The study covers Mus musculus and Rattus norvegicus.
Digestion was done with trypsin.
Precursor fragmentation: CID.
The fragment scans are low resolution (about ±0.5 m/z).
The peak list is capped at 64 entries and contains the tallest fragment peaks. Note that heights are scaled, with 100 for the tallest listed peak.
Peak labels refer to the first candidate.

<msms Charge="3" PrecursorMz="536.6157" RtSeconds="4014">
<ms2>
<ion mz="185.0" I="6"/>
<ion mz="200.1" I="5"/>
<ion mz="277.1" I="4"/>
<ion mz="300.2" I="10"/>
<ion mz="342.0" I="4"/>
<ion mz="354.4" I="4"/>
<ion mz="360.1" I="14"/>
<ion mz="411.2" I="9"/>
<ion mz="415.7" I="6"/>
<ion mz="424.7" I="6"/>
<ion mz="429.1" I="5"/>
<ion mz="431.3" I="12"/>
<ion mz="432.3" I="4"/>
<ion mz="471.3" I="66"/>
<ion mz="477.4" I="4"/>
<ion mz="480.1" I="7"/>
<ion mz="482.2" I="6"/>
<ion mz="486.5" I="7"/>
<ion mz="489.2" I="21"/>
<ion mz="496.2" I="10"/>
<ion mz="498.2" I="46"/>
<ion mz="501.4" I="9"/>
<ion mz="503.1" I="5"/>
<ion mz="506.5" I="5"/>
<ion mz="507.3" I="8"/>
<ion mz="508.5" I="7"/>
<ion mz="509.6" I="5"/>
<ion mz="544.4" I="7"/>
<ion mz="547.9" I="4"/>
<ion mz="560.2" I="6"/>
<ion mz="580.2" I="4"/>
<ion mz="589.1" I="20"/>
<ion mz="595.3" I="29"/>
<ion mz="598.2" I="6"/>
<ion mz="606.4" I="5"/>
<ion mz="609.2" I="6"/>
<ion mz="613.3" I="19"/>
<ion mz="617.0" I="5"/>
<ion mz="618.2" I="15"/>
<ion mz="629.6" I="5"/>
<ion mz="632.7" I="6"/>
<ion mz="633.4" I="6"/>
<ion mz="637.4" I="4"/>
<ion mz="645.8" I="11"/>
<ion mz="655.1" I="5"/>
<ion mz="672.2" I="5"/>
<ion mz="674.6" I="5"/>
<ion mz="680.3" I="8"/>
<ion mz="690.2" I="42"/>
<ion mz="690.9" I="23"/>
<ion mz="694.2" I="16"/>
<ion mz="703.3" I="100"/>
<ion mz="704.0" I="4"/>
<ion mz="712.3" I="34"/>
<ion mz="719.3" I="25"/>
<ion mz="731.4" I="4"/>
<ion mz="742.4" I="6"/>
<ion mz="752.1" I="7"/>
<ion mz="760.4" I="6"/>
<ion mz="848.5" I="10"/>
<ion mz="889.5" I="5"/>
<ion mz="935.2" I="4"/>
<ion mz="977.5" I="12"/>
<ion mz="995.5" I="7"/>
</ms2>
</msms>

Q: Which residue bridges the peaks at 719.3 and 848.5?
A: Delta = 129.2; match: glutamate (E) (residue mass 129.0).

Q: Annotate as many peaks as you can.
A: y4 = 471.3 | y5 +M(ox) = 618.2 | y6 +T = 719.3 | y6++ = 360.1 | y7 +E = 848.5 | y7++ = 424.7 | y8 +F = 995.5 | y8++ = 498.2 | y9++ +V = 547.9 | y12++ +DLT = 712.3 | b2 +AI = 185.0 | b3 +D = 300.2 | b6 +LTV = 613.3 | b7 +F = 760.4 | b8 +E = 889.5 | b13++ = 731.4 | y8-H2O = 977.5 | y8-H2O++ = 489.2 | y11-H2O++ = 645.8 | y12-H2O++ = 703.3 | b6-H2O = 595.3 | b5-H2O or b9++ = 496.2

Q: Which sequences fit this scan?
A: AIDLTVFETM(ox)PNLK, probability 99%

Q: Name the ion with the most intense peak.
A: Ion: y12-H2O++. m/z: 703.3. Corresponds to the last 12 residues (DLTVFETMPNLK), charge 2+ after loss of water.

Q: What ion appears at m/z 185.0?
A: The ion at m/z 185.0 is b2, corresponding to the first 2 residues (AI), charge 1+.

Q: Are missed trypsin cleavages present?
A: None.